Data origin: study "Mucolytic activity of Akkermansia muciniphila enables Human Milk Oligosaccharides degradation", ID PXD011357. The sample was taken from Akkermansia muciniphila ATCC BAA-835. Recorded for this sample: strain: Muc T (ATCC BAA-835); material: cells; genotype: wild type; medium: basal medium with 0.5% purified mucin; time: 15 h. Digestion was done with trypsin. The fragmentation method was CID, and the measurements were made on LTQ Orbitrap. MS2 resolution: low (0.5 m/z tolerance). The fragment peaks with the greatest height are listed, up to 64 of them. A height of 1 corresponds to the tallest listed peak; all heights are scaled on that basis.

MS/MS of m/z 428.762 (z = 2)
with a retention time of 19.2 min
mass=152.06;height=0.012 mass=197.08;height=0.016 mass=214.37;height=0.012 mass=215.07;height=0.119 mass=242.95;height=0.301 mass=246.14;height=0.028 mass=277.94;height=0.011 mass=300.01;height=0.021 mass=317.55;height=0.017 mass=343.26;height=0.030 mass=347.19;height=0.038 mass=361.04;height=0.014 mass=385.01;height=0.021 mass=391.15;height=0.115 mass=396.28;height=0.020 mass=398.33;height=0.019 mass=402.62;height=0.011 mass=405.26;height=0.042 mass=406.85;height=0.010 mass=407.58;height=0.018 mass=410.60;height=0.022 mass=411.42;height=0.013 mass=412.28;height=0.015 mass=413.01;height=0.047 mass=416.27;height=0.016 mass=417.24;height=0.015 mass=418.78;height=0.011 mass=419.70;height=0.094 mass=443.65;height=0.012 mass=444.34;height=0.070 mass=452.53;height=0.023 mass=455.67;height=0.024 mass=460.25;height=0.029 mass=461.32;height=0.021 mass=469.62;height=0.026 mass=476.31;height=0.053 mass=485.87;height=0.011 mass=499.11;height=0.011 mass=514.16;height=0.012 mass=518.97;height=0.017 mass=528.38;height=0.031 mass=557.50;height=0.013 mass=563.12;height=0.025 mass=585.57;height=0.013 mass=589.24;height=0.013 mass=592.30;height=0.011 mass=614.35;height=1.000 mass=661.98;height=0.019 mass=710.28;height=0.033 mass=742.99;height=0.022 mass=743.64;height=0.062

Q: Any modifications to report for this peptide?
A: Negative.

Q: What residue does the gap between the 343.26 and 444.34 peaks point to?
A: That is a gap of 101.08, so it matches threonine (T) (residue mass 101.05).

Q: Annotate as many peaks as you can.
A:
215.07: a2
242.95: b2
246.14: y2
300.01: b3
343.26: y3
413.01: b4
419.70: precursor-H2O²⁺
444.34: y4
614.35: y6
710.28: b7

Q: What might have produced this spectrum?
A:
* LEGITPVK (confidence 99%)